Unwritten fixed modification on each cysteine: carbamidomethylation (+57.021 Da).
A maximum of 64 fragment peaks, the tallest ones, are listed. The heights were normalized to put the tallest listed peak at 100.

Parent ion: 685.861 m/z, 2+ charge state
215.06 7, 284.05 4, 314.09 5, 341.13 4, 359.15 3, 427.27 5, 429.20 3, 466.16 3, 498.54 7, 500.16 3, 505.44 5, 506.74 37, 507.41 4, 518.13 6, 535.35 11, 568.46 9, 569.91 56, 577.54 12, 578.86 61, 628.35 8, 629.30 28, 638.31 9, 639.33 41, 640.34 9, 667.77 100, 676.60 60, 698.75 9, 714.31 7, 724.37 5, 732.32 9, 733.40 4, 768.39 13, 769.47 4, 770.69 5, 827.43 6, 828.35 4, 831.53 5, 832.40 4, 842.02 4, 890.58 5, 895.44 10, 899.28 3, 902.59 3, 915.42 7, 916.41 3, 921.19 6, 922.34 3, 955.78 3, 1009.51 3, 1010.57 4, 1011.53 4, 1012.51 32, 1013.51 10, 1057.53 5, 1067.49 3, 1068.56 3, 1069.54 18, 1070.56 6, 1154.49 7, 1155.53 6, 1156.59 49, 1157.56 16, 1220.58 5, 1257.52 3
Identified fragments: b2 215.06; b3-H2O 284.05; y2 314.09; b4-H2O 341.13; b4 359.15; y3 427.27; y8^2+ 506.74; y9^2+ 535.35; y10-H2O^2+ 569.91; y10^2+ 578.86; y11^2+ 629.30; y5 639.33; y5 13C 640.34; p-H2O^2+ 676.60; b7-H2O 714.31; b7 732.32; b7 13C 733.40; y6 768.39; y6 13C 769.47; y7 915.42; y8 1012.51; y8 13C 1013.51; b10 1057.53; y9 1069.54; y9 13C 1070.56; y10 1156.59; y10 13C 1157.56; b11 1220.58; y11 1257.52
Likeliest peptide: ITSGPFEPDLYK(+4.03)
Conf.: confident
Competing matches: none in contention
Modifications: a SILAC label on K12; Calculated mass: 1369.7067 Da; Matched intensity: 65%; Bonds covered: 10 of 11; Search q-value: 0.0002; Species: Homo sapiens

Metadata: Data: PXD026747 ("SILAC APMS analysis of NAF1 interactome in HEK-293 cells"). The sample material stems from Homo sapiens. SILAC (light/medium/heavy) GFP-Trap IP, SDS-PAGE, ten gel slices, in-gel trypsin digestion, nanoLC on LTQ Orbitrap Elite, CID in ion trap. Digestion was done with trypsin. The data come from LTQ Orbitrap Elite. Fragment masses are of low resolution, good to about 0.5 m/z.